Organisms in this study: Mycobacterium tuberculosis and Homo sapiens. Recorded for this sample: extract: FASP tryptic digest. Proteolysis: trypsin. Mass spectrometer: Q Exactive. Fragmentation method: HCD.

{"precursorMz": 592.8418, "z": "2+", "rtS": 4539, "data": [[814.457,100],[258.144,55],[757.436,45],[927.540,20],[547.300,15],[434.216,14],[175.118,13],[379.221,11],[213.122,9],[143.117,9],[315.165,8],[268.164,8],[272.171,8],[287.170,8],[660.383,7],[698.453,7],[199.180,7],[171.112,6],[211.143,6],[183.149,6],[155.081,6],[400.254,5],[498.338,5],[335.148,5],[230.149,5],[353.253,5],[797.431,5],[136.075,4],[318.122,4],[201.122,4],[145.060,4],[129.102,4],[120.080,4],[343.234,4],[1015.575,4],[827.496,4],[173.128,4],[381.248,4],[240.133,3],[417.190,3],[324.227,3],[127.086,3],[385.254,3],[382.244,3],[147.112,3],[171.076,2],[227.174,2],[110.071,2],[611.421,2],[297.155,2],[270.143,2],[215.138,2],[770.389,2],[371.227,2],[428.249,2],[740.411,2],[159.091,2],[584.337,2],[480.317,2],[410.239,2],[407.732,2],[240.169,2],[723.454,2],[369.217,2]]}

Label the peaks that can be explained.
y1 +R 175.118, y2 +C[Carbamidomethyl] 335.148, y3 +V 434.216, y4 +I 547.300, y5 +L 660.383, y6 +P 757.436, y6++ 379.221, y7 +G 814.457, y7++ 407.732, y8 +I 927.540, b2 +SG 145.060, b3 +L 258.144, b4 +I 371.227, b5 +G 428.249, y2-NH3 318.122, y3-NH3 417.190, y6-NH3 740.411, y7-NH3 797.431, b3-H2O 240.133, b5-H2O 410.239, a3 230.149, a4 343.234, a5 400.254, int(GP-CO) 127.086, int(GL-CO) 143.117, int(GP) 155.081, int(GL) 171.112, int(PL-CO) 183.149, int(LI-CO) 199.180, int(PL) 211.143, int(LI) 227.174, int(IGP) 268.164, int(PLI) 324.227, int(LIGP) 381.248

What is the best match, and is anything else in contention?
{"SGLIGPLIVC[Carbamidomethyl]R": 0.99}

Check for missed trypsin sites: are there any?
Missed cleavages: none.